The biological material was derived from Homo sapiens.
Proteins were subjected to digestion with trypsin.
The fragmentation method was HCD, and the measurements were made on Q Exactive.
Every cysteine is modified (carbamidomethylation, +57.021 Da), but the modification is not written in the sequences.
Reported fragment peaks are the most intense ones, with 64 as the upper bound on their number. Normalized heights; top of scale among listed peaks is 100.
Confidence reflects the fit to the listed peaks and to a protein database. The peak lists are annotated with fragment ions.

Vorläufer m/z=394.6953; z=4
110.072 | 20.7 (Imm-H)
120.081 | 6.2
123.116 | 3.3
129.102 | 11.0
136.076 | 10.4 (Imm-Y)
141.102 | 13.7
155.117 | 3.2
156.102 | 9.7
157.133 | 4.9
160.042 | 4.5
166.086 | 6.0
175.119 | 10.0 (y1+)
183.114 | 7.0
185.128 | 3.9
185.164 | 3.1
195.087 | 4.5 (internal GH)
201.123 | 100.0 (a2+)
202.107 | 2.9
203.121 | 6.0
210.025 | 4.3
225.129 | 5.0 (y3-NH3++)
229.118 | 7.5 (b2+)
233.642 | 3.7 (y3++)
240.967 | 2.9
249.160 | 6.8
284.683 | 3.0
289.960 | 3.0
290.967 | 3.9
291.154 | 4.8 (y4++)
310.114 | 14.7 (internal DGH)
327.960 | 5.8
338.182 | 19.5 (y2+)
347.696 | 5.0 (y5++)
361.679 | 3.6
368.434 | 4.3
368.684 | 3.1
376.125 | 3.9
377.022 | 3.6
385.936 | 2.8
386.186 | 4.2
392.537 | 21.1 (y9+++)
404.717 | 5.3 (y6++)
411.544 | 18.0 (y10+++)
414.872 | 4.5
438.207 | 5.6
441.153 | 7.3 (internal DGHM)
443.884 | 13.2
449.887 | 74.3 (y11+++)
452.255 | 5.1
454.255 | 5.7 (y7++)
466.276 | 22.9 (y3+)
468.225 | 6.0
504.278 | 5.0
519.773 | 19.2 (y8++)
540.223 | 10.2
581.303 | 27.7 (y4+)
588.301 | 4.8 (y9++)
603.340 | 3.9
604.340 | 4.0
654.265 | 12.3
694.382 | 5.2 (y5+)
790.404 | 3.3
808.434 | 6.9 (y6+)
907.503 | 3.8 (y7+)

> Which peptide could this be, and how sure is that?
DIDGHMVNLDKYR
Match confidence: 0.99

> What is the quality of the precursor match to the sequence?
theoretical_mz=394.6951; error=+0.6 ppm.

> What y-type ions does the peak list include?
y1, y2, y3, y4, y5, y6, y7, y8, y9, y10 and y11.

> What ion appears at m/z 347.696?
m/z 347.696 = y5++; the last 5 residues (LDKYR), charge 2+.

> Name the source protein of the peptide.
Phospholipid hydroperoxide glutathione peroxidase GPX4 (GPX4, P36969), residues 48 to 60.